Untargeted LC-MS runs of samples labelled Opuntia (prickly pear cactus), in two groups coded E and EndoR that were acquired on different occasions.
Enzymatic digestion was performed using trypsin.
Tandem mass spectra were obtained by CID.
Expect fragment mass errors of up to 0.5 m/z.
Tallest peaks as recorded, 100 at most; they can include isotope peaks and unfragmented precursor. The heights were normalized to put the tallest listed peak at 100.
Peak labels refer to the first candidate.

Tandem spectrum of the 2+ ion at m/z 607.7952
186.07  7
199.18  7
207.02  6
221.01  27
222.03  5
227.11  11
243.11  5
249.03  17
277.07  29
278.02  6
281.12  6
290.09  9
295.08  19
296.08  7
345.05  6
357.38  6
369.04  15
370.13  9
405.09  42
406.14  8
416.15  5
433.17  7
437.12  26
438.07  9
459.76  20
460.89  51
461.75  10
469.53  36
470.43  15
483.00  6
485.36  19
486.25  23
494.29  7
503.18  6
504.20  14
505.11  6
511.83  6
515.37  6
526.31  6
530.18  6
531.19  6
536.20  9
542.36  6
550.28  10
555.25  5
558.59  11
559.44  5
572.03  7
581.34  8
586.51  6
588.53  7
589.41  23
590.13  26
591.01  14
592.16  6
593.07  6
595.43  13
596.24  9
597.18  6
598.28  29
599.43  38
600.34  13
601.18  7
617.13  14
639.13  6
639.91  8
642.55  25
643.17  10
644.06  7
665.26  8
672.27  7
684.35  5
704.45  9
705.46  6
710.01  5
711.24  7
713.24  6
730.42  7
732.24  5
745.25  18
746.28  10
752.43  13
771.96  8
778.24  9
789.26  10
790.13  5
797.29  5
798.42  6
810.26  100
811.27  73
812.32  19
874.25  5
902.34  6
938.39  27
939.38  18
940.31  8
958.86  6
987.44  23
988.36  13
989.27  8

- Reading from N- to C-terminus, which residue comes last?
  It is arginine (R).

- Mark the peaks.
  - y2 +DR, 290.09
- y3 +F, 437.12
- y4 +L, 550.28
- y5 +Y, 713.24
- y6 +P, 810.26
- y7 +Q, 938.39
- y7^2+, 469.53
- b2 +FE, 277.07
- b3 +Q, 405.09
- b5 +PY, 665.26
- b6 +L, 778.24
- y7-H2O^2+, 460.89
- a2, 249.03
- b3 M+1, 406.14
- y3 M+1, 438.07
- y7 M+1, 939.38

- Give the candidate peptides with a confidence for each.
  FEQPYLFDR, 0.98

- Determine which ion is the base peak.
  Peak m/z 810.26 -> y6: the last 6 residues (PYLFDR), charge 1+.

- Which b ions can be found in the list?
  b2, b3, b5 and b6.

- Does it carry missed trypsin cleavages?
  It has none.